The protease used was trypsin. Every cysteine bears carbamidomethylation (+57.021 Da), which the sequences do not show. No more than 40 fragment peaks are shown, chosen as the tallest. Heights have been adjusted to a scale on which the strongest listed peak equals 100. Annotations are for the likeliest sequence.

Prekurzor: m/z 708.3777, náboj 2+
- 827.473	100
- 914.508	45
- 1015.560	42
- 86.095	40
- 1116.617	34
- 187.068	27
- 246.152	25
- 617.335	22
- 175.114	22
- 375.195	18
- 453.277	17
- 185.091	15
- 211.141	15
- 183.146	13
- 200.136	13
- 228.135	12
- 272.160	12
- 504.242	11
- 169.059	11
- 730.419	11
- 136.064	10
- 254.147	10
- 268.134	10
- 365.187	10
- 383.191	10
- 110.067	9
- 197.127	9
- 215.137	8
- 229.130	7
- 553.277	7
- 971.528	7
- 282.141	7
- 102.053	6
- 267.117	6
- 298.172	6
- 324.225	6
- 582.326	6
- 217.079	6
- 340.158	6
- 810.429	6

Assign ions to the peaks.
y7	827.47
y8	914.51
y9	1015.56
imm. L/I	86.10
y10	1116.62
b2	187.07
y2	246.15
y5	617.34
y1	175.11
y3	375.20
int. PLLE	453.28
int. SP	185.09
a3	272.16
y4	504.24
b2-H2O	169.06
y6	730.42
b4-H2O	383.19
y2-NH3	229.13
b3-H2O	282.14
a1	102.05
int. PLLEE	582.33
y7-NH3	810.43

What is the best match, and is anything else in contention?
EGLTTSPLLEEAR
Match confidence: confident
Also possible: nothing close

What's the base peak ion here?
m/z 827.473 is assigned as y7, that is, the last 7 residues (PLLEEAR), charge 1+.

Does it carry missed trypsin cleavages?
Missed cleavages: none.

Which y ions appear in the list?
y1, y2, y3, y4, y5, y6, y7, y8, y9 and y10.

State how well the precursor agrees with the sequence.
Compared with the calculated m/z (708.3725), the error amounts to +7.4 ppm.